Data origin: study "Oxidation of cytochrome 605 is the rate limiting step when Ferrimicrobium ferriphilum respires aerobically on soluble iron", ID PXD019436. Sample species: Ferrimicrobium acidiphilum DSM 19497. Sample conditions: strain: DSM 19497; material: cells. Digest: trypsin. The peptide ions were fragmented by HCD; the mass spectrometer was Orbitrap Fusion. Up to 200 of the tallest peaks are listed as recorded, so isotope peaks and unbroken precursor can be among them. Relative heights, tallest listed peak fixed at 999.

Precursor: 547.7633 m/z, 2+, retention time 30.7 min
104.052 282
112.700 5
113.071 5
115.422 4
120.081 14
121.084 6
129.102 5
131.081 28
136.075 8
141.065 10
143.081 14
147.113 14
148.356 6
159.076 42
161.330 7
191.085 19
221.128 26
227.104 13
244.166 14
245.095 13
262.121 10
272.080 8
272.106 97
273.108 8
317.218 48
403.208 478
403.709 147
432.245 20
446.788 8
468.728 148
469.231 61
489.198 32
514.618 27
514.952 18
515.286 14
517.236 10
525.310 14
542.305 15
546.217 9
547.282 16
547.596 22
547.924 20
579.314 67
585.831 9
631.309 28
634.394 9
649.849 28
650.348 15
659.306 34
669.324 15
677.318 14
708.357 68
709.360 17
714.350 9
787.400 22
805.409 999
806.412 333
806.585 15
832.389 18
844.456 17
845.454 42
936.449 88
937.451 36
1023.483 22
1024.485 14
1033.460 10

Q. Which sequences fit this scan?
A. ASMPEFDGLK (almost certain)

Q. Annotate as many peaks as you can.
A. 104.052 M immonium; 120.081 F immonium; 129.102 y1-18; 131.081 a2; 141.065 b2-18; 147.113 y1; 159.076 b2; 227.104 internal-PE; 262.121 a3; 272.106 b3-18; 273.108 b3-18 13C; 317.218 y3; 403.208 y7^2; 403.709 y7^2 13C; 432.245 y4; 468.728 y8^2; 469.231 y8^2 13C; 489.198 internal-PEFD; 546.217 internal-PEFDG; 579.314 y5; 659.306 internal-PEFDGL; 708.357 y6; 709.360 y6 13C; 787.400 y7-18; 805.409 y7; 806.412 y7 13C; 936.449 y8; 937.451 y8 13C; 1023.483 y9; 1024.485 y9 13C

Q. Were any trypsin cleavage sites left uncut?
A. No site was missed.